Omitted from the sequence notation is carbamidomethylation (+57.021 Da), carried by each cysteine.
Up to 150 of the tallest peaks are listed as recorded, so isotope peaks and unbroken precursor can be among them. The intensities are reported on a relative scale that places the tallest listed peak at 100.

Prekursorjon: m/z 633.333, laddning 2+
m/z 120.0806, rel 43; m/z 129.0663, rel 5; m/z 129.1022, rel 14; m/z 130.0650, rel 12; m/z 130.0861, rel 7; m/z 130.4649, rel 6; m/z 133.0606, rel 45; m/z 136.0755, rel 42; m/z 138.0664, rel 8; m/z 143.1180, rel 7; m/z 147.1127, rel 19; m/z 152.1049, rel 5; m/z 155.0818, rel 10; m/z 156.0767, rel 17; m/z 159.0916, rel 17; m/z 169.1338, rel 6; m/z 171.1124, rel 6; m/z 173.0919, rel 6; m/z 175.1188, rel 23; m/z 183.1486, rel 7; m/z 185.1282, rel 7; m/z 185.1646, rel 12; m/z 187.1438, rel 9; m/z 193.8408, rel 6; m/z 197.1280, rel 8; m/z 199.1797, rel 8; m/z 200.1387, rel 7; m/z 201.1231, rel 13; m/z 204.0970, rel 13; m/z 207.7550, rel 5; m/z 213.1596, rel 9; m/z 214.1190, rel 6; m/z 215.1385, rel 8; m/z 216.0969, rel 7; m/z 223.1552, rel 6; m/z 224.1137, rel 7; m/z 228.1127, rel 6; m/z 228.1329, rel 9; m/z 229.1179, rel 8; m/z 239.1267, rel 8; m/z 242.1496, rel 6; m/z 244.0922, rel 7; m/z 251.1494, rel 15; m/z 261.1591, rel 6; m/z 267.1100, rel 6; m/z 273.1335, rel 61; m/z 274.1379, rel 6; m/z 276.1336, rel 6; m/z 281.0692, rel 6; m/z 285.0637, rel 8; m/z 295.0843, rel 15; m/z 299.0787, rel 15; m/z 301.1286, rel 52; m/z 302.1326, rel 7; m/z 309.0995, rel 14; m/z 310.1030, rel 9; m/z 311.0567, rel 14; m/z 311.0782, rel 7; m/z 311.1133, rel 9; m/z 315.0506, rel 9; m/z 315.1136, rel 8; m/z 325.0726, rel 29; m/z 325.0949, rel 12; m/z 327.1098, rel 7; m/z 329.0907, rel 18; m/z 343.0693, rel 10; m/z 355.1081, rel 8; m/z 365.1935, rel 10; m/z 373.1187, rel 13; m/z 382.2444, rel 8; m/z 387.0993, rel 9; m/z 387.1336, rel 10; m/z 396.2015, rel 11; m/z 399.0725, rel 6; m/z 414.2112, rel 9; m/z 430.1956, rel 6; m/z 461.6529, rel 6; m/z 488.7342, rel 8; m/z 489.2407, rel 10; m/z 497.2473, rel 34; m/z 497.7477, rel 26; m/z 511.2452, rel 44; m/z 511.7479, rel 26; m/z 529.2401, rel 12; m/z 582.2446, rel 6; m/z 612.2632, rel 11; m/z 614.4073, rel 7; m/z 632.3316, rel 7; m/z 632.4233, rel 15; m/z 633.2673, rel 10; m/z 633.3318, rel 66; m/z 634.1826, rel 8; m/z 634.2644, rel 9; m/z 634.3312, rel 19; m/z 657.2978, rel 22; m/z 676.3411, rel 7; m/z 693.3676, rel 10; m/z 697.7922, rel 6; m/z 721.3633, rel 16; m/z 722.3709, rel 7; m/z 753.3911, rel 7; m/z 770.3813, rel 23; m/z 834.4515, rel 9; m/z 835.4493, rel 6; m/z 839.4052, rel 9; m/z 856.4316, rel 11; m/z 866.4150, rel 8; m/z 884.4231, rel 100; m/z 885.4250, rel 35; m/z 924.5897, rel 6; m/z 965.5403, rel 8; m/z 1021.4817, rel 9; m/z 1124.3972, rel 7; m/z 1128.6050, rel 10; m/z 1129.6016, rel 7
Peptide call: HYLDQLNHIL
Conf.: very high
Mods: none; Calculated mass: 1264.6564 Da; Share of listed intensity explained: 38%; Cleavages seen: 8 of 9; Termini: one end was not made by the enzyme; Order not fixed by the main ion series: none
Marked peaks: 136.0755 = imm Y | 273.1335 = a2 | 274.1379 = a2 M+1 | 301.1286 = b2 | 302.1326 = b2 M+1 | 365.1935 = internal LNH | 382.2444 = y3 | 396.2015 = b3-H2O | 414.2112 = b3 | 511.2452 = b8 2+ | 511.7479 = b8 2+ M+1 | 529.2401 = b4 | 633.3318 = p 2+ | 657.2978 = b5 | 770.3813 = b6 | 834.4515 = y7-H2O | 835.4493 = y7-H2O M+1 | 856.4316 = a7 | 866.4150 = b7-H2O | 884.4231 = b7 | 885.4250 = b7 M+1 | 965.5403 = y8 | 1021.4817 = b8 | 1128.6050 = y9 | 1129.6016 = y9 M+1

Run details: The analysed material came from Homo sapiens. Sample conditions: strain: hTERT ipn02.3 2lambda Schwann cell line; material: cultured Schwann cells; genotype: NF2 knockout; clone: NF2 knockout clone 3; medium: DMEM with 10% fetal bovine serum; extract: multiplexed kinase inhibitor bead (MIB) enrichment. The digest was prepared with trypsin. Instrument: Q Exactive HF (fragmentation by HCD).